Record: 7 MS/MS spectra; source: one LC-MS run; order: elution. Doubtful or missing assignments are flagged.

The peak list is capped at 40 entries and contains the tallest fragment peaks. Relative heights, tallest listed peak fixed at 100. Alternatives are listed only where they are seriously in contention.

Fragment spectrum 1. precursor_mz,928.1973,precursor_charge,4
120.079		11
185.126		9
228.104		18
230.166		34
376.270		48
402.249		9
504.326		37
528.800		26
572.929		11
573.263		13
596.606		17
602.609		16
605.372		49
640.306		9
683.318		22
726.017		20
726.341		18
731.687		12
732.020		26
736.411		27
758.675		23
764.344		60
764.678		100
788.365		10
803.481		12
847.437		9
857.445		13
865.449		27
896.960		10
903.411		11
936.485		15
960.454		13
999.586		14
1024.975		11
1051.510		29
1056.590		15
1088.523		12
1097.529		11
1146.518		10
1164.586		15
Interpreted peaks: y1+ +K[TMT6plex] = 376.270, y2+ +Q = 504.326, y3+ +T = 605.372, y4+ +M = 736.411, y5+ +E = 865.449, y6+ +A = 936.485, y7+ +D = 1051.510, y8+ +L = 1164.586, b3+ +[TMT6plex]-K[TMT6plex]SE = 803.481, b3++ = 402.249, b13++ = 903.411, b13+++ = 602.609, b14+++ +I = 640.306, b15+++ +E = 683.318, b17+++ +QD = 764.344, y5-H2O+ = 847.437, b6-H3PO4+ = 1056.590, b6-H3PO4++ = 528.800, int. AI = 185.126, tag ion = 230.166, b17+++ iso1 = 764.678
Putative peptide: [TMT6plex]-K[TMT6plex]SEPSS[Phospho]PDHGSSAIEQDLAALDAEMTQK[TMT6plex]
P(correct): 75%
Alternative assignments: [TMT6plex]-K[TMT6plex]SEPS[Phospho]SPDHGSSAIEQDLAALDAEMTQK[TMT6plex] 20%
The doubt is over which residue is modified.

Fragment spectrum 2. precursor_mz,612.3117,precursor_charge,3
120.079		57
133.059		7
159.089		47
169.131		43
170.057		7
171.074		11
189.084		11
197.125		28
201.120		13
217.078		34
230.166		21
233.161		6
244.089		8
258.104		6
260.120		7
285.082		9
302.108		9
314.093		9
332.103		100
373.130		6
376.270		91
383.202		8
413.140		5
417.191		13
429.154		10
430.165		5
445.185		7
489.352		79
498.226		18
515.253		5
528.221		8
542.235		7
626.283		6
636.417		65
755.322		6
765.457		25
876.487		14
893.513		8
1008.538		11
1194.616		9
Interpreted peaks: y1+ +K[TMT6plex] = 376.270, y2+ +L = 489.352, y3+ +F = 636.417, y4+ +E = 765.457, y5+ +Q = 893.513, y6+ +D = 1008.538, y7+ +W = 1194.616, b2+ +TD = 217.078, b3+ +D = 332.103, b4+ +I = 445.185, b5+ +P = 542.235, y5-NH3+ = 876.487, b3-H2O+ = 314.093, a2+ = 189.084, a4+ = 417.191, int. PV-CO = 169.131, int. PV = 197.125, int. DQ = 244.089, int. QE = 258.104, int. WD = 302.108, int. DQE = 373.130, int. PVW = 383.202, int. WDQ = 430.165, int. PVWD = 498.226, int. PVWDQ = 626.283, int. PVWDQE = 755.322, Imm-F = 120.079, Imm-W = 159.089, tag ion = 230.166
Putative peptide: TDDIPVWDQEFLK[TMT6plex]
P(correct): 99%
Alternative assignments: none
Precursor error: -11.9 ppm; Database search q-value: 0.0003

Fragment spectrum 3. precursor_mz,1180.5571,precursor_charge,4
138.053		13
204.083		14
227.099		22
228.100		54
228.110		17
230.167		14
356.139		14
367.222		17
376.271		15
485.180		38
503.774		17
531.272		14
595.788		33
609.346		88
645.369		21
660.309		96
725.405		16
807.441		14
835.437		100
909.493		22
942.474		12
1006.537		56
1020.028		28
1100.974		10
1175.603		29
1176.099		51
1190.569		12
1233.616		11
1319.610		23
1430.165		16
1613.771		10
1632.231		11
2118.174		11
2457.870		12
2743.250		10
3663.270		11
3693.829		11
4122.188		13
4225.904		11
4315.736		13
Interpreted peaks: y1+ +K[TMT6plex] = 376.271, y3+ +WY = 725.405, y5+ +PS = 909.493, y6+ +P = 1006.537, y6++ = 503.774, y15++ = 1020.028, y18++ +PVD = 1175.603, b1+ +[TMT6plex]-H = 367.222, b3+ +LE = 609.346, b5+ +PE = 835.437, b7++ +PE = 531.272, b8+ +E = 1190.569, b8++ = 595.788, b9+ +E = 1319.610, b9++ = 660.309, a5+ = 807.441, int. EP = 227.099, int. EPE = 356.139, int. EPEE = 485.180, tag ion = 230.167, y18++ iso1 = 1176.099
Putative peptide: [TMT6plex]-HLEPEPEEEIIAEDYDDDPVDYEATRIEGLPPSWYK[TMT6plex] with an M+1 precursor
P(correct): 90%
Alternative assignments: none
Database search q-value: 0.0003

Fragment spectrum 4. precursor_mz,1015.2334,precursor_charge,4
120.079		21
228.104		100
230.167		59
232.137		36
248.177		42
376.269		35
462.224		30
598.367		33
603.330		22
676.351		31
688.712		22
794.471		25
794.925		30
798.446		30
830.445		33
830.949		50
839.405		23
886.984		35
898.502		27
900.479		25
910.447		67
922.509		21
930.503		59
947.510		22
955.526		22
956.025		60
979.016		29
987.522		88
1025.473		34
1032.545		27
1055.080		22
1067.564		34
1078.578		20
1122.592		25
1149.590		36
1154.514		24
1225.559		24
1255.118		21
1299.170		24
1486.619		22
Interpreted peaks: y2+ +GR = 232.137, y4+ +TE = 462.224, y6+ +TL = 676.351, y7+ +Y = 839.405, y8+ +A = 910.447, y9+ +D = 1025.473, y10+ +E = 1154.514, y11+ +A = 1225.559, y13+ +C[Carbamidomethyl]T = 1486.619, b12++ = 794.925, b13++ +A = 830.445, b14++ +L = 886.984, b15++ +S = 930.503, b16++ +N = 987.522, b16-NH3++ = 979.016, Imm-F = 120.079, tag ion = 230.167, b13++ iso1 = 830.949
Putative peptide: [TMT6plex]-AM[Oxidation]ASINERPIIFALSNPTAQ[Deamidated]AEC[Carbamidomethyl]TAEDAYTLTEGR
P(correct): 35%
Alternative assignments: [TMT6plex]-AM[Oxidation]ASINERPIIFALSNPTAQAEC[Carbamidomethyl]TAEDAYTLTEGR with an M+1 precursor 30%; [TMT6plex]-AM[Oxidation]ASINERPIIFALSN[Deamidated]PTAQAEC[Carbamidomethyl]TAEDAYTLTEGR 25%
Deamidation and a 13C precursor both add about 1 Da.

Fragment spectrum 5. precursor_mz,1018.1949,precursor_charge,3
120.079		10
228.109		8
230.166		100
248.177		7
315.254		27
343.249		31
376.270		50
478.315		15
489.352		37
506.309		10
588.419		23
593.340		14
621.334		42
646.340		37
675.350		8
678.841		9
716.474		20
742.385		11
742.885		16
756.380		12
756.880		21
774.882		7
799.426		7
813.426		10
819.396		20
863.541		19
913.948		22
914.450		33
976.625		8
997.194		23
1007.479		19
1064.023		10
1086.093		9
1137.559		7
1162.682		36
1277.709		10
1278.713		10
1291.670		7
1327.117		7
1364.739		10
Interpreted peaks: y1+ +K[TMT6plex] = 376.270, y2+ +L = 489.352, y3+ +V = 588.419, y4+ +Q = 716.474, y5+ +F = 863.541, y6+ +L = 976.625, y8+ +GE = 1162.682, y9+ +N[Deamidated] = 1277.709, y10+ +S = 1364.739, b1+ +[TMT6plex]-I = 343.249, b2+ +Y = 506.309, b3+ +D = 621.334, b5-CH4SO+ = 819.396, b7-CH4SO+ = 1291.670, a1+ = 315.254, a2+ = 478.315, a3+ = 593.340, Imm-F = 120.079, tag ion = 230.166, y9+ iso1 = 1278.713
Putative peptide: [TMT6plex]-IYDM[Oxidation]DK[TMT6plex]DGYISN[Deamidated]GELFQVLK[TMT6plex]
P(correct): 99%
Alternative assignments: none
Precursor error: -14.9 ppm; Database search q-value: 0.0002

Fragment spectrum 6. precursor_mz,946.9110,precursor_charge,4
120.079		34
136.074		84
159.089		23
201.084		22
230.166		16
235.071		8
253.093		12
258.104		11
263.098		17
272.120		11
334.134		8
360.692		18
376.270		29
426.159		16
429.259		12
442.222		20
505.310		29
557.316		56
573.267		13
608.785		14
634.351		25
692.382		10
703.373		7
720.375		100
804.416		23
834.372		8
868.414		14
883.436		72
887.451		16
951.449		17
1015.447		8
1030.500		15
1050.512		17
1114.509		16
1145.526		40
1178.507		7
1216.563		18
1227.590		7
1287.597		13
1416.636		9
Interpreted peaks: y1+ +K[TMT6plex] = 376.270, y2+ +E = 505.310, y3+ +E = 634.351, y6+ +MM[Dioxidation]S = 1015.447, y7+ +Y = 1178.507, b2+ +[TMT6plex]-AQ = 429.259, b3+ +Q = 557.316, b4+ +Y = 720.375, b5+ +Y = 883.436, b6+ +F = 1030.500, b7+ +D = 1145.526, b8+ +A = 1216.563, b9+ +A = 1287.597, b10+ +E = 1416.636, y4-H2O+ = 703.373, a4+ = 692.382, int. AE = 201.084, int. M[Oxidation]S = 235.071, int. EQ = 258.104, int. FD = 263.098, int. AAE = 272.120, int. FDA = 334.134, int. YFD = 426.159, Imm-F = 120.079, Imm-Y = 136.074, Imm-W = 159.089, tag ion = 230.166
Putative peptide: [TMT6plex]-AQQYYFDAAEAEAWM[Oxidation]SEQELYMM[Dioxidation]SEEK[TMT6plex]
P(correct): 40%
Alternative assignments: [TMT6plex]-AQQYYFDAAEAEAWM[Oxidation]SEQELYM[Dioxidation]MSEEK[TMT6plex] 35%; [TMT6plex]-AQQYYFDAAEAEAW[Oxidation]MSEQELYM[Dioxidation]MSEEK[TMT6plex] 10%
The doubt is over which residue is modified.

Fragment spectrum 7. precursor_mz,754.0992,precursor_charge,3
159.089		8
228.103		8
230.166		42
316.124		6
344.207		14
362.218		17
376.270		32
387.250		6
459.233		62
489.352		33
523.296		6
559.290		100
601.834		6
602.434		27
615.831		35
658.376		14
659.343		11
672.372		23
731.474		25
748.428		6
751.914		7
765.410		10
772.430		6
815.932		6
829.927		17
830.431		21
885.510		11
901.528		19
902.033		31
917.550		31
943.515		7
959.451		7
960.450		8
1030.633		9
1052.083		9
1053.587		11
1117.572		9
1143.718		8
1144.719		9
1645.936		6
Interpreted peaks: y1+ +K[TMT6plex] = 376.270, y2+ +L = 489.352, y3+ +I = 602.434, y4+ +E = 731.474, y5+ +W = 917.550, y6+ +I = 1030.633, y7+ +L = 1143.718, y11++ = 901.528, b1+ +[TMT6plex]-N = 344.207, b2+ +N[Deamidated] = 459.233, b6+ = 1117.572, b6++ = 559.290, b7++ +L = 615.831, b8++ +I = 672.372, b9++ +W = 765.410, b10++ +E = 829.927, precursor-NH3+++ = 748.428, int. WE = 316.124, int. N[Deamidated]GK[TMT6plex]E = 659.343, Imm-W = 159.089, tag ion = 230.166, b10++ iso1 = 830.431, y11++ iso1 = 902.033, y7+ iso1 = 1144.719
Putative peptide: [TMT6plex]-NN[Deamidated]GK[TMT6plex]EDLIWEILK[TMT6plex]
P(correct): 99%
Alternative assignments: none
Precursor error: -14.4 ppm; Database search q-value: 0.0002

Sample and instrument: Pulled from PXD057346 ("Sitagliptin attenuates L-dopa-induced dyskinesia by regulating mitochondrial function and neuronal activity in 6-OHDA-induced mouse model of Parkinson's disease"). In terms of species, the sample is from Mus musculus. The study tests whether sitagliptin, an antidiabetic drug, reduces L-dopa-induced dyskinesia in a mouse model of Parkinson's disease made by unilateral 6-OHDA lesion. Lesioned mice received L-dopa with vehicle or with sitagliptin for 11 days, and striatal proteomes were compared by TMT 11-plex labelling with high-pH fractionation. The sample: run type: fraction series; material: striatum; mixed conditions: vehicle + L-dopa and sitagliptin + L-dopa; fraction: fraction 05. The digest was prepared with trypsin. MS instrument: Orbitrap Exploris 240 | fragmentation: HCD.